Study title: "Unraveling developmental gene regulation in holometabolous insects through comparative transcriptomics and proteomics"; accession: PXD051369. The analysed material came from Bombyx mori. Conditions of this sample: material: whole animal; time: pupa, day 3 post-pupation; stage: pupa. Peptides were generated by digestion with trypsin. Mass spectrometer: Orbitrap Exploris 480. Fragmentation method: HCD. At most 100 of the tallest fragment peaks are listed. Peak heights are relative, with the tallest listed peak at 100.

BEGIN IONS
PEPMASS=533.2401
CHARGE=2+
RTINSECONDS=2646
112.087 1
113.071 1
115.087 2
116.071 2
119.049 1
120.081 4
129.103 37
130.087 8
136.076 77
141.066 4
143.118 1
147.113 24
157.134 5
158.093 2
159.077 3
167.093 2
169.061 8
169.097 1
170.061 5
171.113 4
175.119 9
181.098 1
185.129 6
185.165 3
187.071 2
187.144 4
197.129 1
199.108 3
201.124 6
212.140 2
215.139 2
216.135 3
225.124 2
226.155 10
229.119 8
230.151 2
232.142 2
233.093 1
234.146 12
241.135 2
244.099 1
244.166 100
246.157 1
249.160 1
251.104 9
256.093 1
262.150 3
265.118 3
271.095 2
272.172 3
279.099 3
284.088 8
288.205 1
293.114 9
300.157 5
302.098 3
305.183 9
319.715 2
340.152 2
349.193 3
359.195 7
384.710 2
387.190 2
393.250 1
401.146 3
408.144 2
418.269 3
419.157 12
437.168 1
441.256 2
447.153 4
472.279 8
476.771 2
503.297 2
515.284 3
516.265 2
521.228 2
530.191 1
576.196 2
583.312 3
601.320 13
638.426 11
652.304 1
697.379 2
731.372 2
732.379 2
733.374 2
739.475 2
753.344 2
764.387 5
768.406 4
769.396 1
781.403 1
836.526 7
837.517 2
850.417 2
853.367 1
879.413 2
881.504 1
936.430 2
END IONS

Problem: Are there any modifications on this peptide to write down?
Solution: The answer is no.

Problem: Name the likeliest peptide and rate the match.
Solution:
1) EGDYELDPK (prob. 99%)

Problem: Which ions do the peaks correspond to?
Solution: y2 at 244.166; Y immonium at 136.076; y1-H2O at 129.103; y1 at 147.113; y5 at 601.320; y2-H2O at 226.155; internal YE at 293.114; internal DY-CO at 251.104; b3-H2O at 284.088; y1-NH3 at 130.087; y4 at 472.279; b2-H2O at 169.061; internal LD at 229.119; y3 at 359.195; internal LD-CO at 201.124; y6 at 764.387; b4-H2O at 447.153; a2 at 159.077; internal YE-CO at 265.118; y5-H2O at 583.312; internal DY at 279.099; b3 at 302.098; y8 at 936.430; y7 at 879.413; internal DYE at 408.144; b5-H2O at 576.196; internal DYEL at 521.228; b2 at 187.071

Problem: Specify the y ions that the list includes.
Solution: y1, y2, y3, y4, y5, y6, y7 and y8.

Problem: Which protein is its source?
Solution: Serpin domain-containing protein (692573, A0A8R2R4K6), residues 116 to 124.